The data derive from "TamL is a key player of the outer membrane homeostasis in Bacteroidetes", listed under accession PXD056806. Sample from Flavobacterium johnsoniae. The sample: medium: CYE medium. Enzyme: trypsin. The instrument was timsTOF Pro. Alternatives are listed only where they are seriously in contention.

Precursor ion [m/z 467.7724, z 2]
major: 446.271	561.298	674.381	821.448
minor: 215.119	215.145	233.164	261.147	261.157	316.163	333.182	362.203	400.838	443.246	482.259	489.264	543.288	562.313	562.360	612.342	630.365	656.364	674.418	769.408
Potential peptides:
1. LFLDLTGR	confident, 99%
Molecular formula: C43H71N11O12 | Calculated monoisotopic mass: 933.5284 Da | Matched intensity: 91% | Bonds covered: 5 of 7 | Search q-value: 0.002 | Protein: TonB-linked outer membrane protein, SusC/RagA family (SAMN05444388_10228, A0A1M5IBV6) | Measured neutral mass: 933.530 Da | Residues whose order the peaks leave open: T6-R8
Peak annotations: a(2) = 233.164 | b(2) = 261.157 | y(3)-NH3 = 316.163 | y(3) = 333.182 | int LDLT = 443.246 | y(4) = 446.271 | b(4) = 489.264 | y(5)-H2O = 543.288 | y(5) = 561.298 | y(6)-H2O = 656.364 | y(6) = 674.381 | y(7) = 821.448